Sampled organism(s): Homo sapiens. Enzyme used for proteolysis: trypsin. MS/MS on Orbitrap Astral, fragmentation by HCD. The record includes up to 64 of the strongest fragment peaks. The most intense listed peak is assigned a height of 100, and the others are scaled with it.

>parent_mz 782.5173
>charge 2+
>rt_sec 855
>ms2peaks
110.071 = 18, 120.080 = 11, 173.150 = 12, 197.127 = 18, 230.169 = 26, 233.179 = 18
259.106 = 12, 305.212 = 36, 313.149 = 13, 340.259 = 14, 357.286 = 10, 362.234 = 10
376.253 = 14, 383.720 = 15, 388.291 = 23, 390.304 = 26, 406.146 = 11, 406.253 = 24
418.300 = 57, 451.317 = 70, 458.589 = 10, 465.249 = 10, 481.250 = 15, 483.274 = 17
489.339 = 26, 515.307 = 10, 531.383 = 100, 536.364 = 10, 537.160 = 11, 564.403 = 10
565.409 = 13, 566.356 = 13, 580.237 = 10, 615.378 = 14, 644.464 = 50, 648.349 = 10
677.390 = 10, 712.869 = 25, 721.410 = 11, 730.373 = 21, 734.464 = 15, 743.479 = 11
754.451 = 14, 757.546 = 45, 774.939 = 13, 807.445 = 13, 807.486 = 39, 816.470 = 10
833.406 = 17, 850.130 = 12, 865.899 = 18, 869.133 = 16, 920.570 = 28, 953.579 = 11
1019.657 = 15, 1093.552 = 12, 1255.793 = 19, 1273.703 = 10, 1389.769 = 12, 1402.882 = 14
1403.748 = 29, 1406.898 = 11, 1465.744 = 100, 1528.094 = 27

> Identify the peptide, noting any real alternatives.
[TMTpro]-LLLLLQDK[TMTpro] (very high, 99%)

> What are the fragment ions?
531.383 b2, 451.317 y1, 418.300 b1, 644.464 b3, 757.546 b4, 807.486 y4, 305.212 tag ion, 920.570 y5, 390.304 a1, 340.259 int LLL

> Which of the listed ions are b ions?
b1, b2, b3 and b4.

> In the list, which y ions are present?
y1, y4 and y5.

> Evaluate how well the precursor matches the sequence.
theoretical_mz=782.5201; error=-3.6 ppm.

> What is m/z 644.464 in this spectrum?
The ion observed at m/z 644.464 is b3. It represents the first 3 residues (LLL), charge 1+.